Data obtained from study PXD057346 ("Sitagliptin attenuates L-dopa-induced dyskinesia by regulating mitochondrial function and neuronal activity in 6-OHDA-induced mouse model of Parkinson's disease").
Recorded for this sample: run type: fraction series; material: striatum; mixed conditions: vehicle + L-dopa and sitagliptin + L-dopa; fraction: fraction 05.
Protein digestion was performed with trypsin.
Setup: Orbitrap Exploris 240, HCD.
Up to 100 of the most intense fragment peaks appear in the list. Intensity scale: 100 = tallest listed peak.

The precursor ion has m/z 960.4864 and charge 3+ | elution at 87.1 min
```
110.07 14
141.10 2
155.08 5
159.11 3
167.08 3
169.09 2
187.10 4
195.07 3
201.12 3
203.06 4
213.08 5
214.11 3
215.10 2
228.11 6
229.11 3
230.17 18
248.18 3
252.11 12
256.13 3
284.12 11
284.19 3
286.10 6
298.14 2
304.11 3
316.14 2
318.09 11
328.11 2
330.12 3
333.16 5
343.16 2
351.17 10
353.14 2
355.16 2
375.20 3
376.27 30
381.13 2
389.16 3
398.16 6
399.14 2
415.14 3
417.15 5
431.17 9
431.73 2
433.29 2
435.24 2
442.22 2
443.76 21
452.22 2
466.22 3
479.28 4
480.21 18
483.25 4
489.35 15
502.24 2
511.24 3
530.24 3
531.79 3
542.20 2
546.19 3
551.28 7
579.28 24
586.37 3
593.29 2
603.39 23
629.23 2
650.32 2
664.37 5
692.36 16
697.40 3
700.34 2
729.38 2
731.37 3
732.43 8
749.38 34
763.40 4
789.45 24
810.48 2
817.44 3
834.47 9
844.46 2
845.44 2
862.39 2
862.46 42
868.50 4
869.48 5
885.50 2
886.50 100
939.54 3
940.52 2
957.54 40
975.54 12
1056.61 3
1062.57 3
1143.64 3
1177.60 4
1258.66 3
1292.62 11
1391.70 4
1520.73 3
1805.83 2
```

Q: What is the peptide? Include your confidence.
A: HNVEVLGILSDDVETDSVAPGENLK(tmt) (secure, 99%)

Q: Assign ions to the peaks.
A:
- y1, 376.27
- y2, 489.35
- y3, 603.39
- y4, 732.43
- y5, 789.45
- y6, 886.50
- y6^2+, 443.76
- y7, 957.54
- y7^2+, 479.28
- y8, 1056.61
- y9, 1143.64
- y10, 1258.66
- b2, 252.11
- b3, 351.17
- b4, 480.21
- b5, 579.28
- b6, 692.36
- b7, 749.38
- b7^2+, 375.20
- b8, 862.46
- b8^2+, 431.73
- b9, 975.54
- b10, 1062.57
- b10^2+, 531.79
- b11, 1177.60
- b12, 1292.62
- b13, 1391.70
- b14, 1520.73
- y3-17, 586.37
- y6-18, 868.50
- y6-17, 869.48
- y6-17^2+, 435.24
- y7-18, 939.54
- y7-17, 940.52
- b3-18, 333.16
- b7-18, 731.37
- b8-18, 844.46
- b8-17, 845.44
- b17-18, 1805.83
- a4, 452.22
- a5, 551.28
- a6, 664.37
- a8, 834.47
- internal AP-28, 141.10
- internal PG, 155.08
- internal SV-28, 159.11
- internal AP, 169.09
- internal SV, 187.10
- internal LS, 201.12
- internal SD, 203.06
- internal NV, 214.11
- internal DV, 215.10
- internal VE, 229.11
- internal PGE, 284.12
- internal LGI, 284.19
- internal TDS-18, 286.10
- internal LSD-18, 298.14
- internal TDS, 304.11
- internal LSD, 316.14
- internal SDD, 318.09
- internal DDV, 330.12
- internal NVE, 343.16
- internal APGE, 355.16
- internal PGEN, 398.16
- internal SDDV, 417.15
- internal LSDD, 431.17
- internal NVEV, 442.22
- internal PGENL, 511.24
- immonium H, 110.07
- tag ion, 230.17

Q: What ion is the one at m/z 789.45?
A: Assignment for m/z 789.45: y5, i.e. the last 5 residues (GENLK), charge 1+.

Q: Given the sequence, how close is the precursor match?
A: Calculation gives m/z 960.4994, hence an error of -13.5 ppm.